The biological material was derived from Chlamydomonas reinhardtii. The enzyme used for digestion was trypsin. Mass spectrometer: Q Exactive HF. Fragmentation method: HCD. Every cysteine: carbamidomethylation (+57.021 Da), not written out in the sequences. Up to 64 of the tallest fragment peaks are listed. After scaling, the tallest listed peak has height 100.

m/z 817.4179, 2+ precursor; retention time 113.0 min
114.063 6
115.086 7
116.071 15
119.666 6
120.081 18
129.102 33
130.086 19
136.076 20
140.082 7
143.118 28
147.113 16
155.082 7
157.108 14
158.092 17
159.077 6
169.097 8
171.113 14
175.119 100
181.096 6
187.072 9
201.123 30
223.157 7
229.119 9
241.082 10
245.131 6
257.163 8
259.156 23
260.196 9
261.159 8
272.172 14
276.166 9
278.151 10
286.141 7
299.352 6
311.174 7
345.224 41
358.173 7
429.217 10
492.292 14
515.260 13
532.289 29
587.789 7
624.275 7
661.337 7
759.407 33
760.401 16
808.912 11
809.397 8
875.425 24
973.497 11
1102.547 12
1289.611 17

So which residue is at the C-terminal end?
R, that is, arginine.

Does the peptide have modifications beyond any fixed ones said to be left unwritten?
No modification to report.

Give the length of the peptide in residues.
Residues: 14.

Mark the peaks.
y1 175.119, y3 345.224, y7 759.407, internal-LD-CO 201.123, b4 532.289, internal-LG-CO 143.118, b7 875.425, imm. F 120.081, y1-NH3 158.092, b11 1289.611, b6 760.401, internal-LG 171.113, y1-H2O 157.108, b4-NH3 515.260, y10 1102.547, y9 973.497, parent-NH3++ 808.912, b7-H2O++ 429.217, internal-GE 187.072, internal-LD 229.119, internal-FL 261.159, y2-NH3 257.163, internal-DLG 286.141, b10++ 587.789, b5 661.337, internal-GE-CO 159.077

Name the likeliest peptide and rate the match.
1. RFLDEVDLGEDAVR, near certain, 99%

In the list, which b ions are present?
b4, b5, b6, b7, b10 and b11.

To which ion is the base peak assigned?
It is y1 at m/z 175.119: the last residue (R), charge 1+.

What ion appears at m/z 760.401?
The ion observed at m/z 760.401 is b6. It represents the first 6 residues (RFLDEV), charge 1+.

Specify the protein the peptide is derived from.
PLD phosphodiesterase domain-containing protein (CHLRE_03g145127v5, A0A2K3DV97), residues 2891 to 2904.